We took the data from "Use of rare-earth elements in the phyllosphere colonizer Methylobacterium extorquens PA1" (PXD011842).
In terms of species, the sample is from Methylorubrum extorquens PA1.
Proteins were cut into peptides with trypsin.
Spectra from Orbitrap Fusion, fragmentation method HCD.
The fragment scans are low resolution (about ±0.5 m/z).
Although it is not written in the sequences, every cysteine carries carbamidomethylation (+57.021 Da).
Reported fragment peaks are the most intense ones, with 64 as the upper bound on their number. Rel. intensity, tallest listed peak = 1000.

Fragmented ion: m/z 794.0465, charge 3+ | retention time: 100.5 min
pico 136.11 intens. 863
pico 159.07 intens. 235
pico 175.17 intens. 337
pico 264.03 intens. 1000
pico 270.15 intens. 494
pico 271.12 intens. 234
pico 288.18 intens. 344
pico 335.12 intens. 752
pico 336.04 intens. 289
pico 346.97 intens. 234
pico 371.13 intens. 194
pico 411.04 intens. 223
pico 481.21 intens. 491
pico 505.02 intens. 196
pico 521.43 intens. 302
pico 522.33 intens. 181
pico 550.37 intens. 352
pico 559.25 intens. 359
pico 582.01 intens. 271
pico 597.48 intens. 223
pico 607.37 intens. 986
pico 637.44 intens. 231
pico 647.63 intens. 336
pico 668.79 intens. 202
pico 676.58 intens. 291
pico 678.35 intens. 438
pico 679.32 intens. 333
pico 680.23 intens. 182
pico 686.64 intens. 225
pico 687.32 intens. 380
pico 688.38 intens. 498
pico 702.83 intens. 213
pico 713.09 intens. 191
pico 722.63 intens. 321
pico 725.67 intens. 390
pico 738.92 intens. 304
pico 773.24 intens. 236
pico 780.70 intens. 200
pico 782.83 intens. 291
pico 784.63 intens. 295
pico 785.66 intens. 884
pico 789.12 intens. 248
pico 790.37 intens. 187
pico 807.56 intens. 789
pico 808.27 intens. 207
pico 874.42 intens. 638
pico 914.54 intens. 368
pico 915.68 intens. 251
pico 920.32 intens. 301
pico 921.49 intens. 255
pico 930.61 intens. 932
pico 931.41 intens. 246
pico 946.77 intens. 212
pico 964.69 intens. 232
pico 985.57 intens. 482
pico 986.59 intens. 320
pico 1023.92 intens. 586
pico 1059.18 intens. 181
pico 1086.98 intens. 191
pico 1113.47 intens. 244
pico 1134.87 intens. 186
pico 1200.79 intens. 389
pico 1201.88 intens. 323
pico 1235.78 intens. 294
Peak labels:
175.17 y1 +R
550.37 y4 +EFV
607.37 y5 +G
678.35 y6 +A
807.56 y7 +E
1235.78 y11
687.32 y12(2+) +H
930.61 y17(2+)
1023.92 y18(2+) +W
1059.18 y19(2+) +A
264.03 b2 +(carb)-GY
335.12 b3 +A
790.37 y7-NH3
136.11 Y immonium
159.07 W immonium
Possible identities:
- (carb)-GYAWLDTGTHDSLLEAGEFVR: 0.90
Modified residues: carbamylation on the N-terminus
Theoretical neutral mass: 2379.1131 Da
Matched intensity: 36%
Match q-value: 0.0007
Measured neutral mass: 2379.118 Da
Stretches of unproven order: G1-Y2, L5-T9, D11-L14, E18-V20